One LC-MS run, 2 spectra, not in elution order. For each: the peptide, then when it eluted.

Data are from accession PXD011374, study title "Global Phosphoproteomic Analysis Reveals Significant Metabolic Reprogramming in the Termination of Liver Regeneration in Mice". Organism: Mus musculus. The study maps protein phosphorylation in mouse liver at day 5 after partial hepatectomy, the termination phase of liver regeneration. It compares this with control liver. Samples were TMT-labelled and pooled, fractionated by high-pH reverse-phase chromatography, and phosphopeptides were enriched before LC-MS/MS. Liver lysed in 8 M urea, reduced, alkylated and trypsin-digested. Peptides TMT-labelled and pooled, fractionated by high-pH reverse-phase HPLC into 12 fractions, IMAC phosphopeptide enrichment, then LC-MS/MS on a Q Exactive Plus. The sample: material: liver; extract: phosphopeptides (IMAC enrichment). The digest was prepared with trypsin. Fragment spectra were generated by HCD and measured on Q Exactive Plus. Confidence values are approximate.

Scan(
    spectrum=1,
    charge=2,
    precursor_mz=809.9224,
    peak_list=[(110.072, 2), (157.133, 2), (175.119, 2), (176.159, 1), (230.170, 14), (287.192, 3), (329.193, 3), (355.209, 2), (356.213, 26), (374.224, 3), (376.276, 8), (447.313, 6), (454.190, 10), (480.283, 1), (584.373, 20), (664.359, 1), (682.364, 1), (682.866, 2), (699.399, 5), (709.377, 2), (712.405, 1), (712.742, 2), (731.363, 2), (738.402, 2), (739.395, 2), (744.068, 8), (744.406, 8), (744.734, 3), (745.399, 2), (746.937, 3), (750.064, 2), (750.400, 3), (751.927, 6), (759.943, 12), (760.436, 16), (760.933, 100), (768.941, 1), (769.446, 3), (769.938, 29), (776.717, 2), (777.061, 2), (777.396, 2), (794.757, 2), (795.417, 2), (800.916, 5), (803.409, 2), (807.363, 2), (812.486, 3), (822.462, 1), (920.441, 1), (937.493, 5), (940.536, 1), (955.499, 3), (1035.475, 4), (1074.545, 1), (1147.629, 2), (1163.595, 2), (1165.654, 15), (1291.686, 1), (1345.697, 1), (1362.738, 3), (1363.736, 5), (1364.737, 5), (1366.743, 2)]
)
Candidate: (tmt)-GS(ph)PQQIDHAK(tmt) - 0.99
Assignments:
110.072 → H immonium
230.170 → whole tag
287.192 → b1+
356.213 → b2-H3PO4+
376.276 → y1+
447.313 → y2+
454.190 → b2+
584.373 → y3+
699.399 → y4+
709.377 → b5-H3PO4+
760.933 → p-H3PO4++
800.916 → p-H2O++
807.363 → b5+
812.486 → y5+
822.462 → b6-H3PO4+
920.441 → b6+
937.493 → b7-H3PO4+
940.536 → y6+
1035.475 → b7+
1074.545 → b8-H3PO4+
1165.654 → y8+
tR = 30.7 min

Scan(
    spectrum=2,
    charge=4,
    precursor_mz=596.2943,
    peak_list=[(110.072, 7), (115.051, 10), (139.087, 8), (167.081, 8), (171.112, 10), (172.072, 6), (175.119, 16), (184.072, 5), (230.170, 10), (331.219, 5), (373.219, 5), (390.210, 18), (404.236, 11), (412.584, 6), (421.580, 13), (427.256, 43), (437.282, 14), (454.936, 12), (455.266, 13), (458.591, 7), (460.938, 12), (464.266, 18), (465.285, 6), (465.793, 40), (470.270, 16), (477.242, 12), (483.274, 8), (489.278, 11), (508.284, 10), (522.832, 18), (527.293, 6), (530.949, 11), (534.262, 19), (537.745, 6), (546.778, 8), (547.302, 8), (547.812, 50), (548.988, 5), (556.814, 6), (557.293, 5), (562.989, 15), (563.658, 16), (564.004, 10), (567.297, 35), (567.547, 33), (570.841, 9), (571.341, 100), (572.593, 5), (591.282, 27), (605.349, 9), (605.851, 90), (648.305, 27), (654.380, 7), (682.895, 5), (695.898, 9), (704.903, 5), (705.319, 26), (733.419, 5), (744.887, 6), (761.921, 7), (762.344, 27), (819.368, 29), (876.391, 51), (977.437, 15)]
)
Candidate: (tmt)-K(tmt)QSAGPNS(ph)PTGGGGGGGSGGTR - 0.99
Assignments:
115.051 → internal GG
172.072 → internal GGG
175.119 → y1+
230.170 → whole tag
390.210 → y4+
437.282 → b4++
465.793 → b5++
477.242 → y5+
534.262 → y6+
537.745 → y14++
571.341 → b7++
591.282 → y7+
605.851 → b8-H3PO4++
648.305 → y8+
654.380 → b9-H3PO4++
704.903 → b10-H3PO4++
705.319 → y9+
733.419 → b11-H3PO4++
744.887 → b10-H2O++
761.921 → b12-H3PO4++
762.344 → y10+
819.368 → y11+
876.391 → y12+
977.437 → y13+
tR = 23.6 min